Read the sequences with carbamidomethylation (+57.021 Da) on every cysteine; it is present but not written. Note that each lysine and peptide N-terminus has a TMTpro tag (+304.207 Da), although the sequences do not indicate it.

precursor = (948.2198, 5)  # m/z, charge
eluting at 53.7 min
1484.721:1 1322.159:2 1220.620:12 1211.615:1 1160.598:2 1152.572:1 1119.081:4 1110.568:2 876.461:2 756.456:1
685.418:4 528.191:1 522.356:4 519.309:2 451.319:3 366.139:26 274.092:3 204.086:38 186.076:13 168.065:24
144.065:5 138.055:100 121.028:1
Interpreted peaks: ox HexNAc fragment = 138.06 | ox HexNAc = 204.09 | ox HexHexNAc = 366.14 | ox HexNAc-2H2O = 168.07 | ox HexNAc-H2O = 186.08 | Y1(2+) = 1220.62 | ox HexNAc fragment = 144.07 | y3 = 685.42 | Y0(2+) = 1119.08 | y2 = 522.36 | y1 = 451.32 | Y2(2+) = 1322.16 | b5 = 876.46 | b2 = 519.31 | y4 = 756.46 | ox Hex2HexNAc = 528.19 | b7 = 1152.57
Sequences that fit:
  VDLEDFENNTAYAK carrying about 2499 Da of N-glycan of unsettled composition, taking the precursor as the M+1 isotope peak, probability 0.90
Neutral mass: 4736.063 Da

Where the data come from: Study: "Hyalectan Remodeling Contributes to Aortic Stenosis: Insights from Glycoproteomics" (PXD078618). Source organism: Homo sapiens. Sample details: material: aortic valve leaflet; extract: guanidine HCl extract, glycopeptide enriched (HILIC-Z); multiplexed groups: control valve, noncalcified and calcified regions of diseased valve, pooled reference. Proteins were cut into peptides with trypsin. The instrument in this experiment was Orbitrap Ascend; ions were fragmented by HCD.